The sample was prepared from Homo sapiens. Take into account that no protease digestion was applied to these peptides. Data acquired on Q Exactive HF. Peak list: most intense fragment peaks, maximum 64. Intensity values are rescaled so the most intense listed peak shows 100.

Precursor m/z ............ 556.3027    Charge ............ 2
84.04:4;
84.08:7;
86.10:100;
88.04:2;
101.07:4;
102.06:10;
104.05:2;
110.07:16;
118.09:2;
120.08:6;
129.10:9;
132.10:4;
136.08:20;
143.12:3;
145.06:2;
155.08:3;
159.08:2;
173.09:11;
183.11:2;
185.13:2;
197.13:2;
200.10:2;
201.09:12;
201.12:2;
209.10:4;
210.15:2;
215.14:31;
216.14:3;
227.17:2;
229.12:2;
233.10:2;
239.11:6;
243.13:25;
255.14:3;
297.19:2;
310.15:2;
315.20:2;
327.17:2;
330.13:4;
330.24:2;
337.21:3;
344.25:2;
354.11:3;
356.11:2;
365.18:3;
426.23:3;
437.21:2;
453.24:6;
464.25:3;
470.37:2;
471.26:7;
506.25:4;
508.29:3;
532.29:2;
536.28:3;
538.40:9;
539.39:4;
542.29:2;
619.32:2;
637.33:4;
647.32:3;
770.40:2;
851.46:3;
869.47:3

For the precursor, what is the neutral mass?
Taking the proton mass 1.00728 off the m/z and then multiplying by 2 gives 1110.591 Da.

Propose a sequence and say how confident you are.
{"IEVDLAHTTL": 0.99}

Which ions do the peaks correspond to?
84.04 is imm(E-H2O), 86.10 is imm(L/I), 88.04 is imm(D), 102.06 is imm(E), 110.07 is imm(H), 132.10 is y1, 185.13 is internal LA, 201.12 is internal EV-CO, 209.10 is internal AH, 215.14 is a2, 229.12 is internal EV, 239.11 is internal HT, 243.13 is b2, 310.15 is internal AHT, 426.23 is y8-H2O++, 437.21 is internal DLAH, 453.24 is y4-H2O, 471.26 is y4, 542.29 is y5, 770.40 is y7, 851.46 is y8-H2O, 869.47 is y8